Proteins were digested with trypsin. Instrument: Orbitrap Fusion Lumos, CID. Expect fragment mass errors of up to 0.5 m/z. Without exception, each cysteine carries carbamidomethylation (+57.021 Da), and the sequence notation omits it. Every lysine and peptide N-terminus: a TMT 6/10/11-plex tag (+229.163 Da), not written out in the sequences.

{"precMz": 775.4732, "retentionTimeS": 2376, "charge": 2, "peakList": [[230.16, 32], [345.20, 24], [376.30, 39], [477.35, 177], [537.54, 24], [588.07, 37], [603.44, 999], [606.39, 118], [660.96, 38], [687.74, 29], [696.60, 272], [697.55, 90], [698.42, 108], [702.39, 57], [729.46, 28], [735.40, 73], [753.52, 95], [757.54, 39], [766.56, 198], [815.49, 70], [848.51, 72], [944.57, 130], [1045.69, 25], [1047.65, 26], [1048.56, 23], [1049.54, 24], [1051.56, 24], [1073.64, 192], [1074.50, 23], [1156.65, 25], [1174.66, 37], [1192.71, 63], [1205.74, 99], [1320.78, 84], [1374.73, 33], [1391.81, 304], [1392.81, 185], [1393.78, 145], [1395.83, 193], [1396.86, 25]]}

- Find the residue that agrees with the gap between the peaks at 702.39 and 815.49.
  A residue mass of 113.08, that of leucine or isoleucine (L/I), matches the observed gap of 113.10.

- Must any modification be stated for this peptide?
  No modification to report.

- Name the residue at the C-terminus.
  The residue is lysine (K).

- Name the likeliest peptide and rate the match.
  DKLEETK, 99%

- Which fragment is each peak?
  y1 (376.30), y2 (477.35), y3 (606.39), y4 (735.40), y5 (848.51), y6 (1205.74), y6²⁺ (603.44), b1 (345.20), b2 (702.39), b3 (815.49), b4 (944.57), b5 (1073.64), b6 (1174.66), b6-H2O (1156.65), a5 (1045.69), precursor-H2O²⁺ (766.56), b5 M+1 (1074.50)

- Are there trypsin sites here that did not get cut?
  The count is 1, after K2.

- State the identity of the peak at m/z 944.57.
  m/z 944.57 is b4: the first 4 residues (DKLE), charge 1+.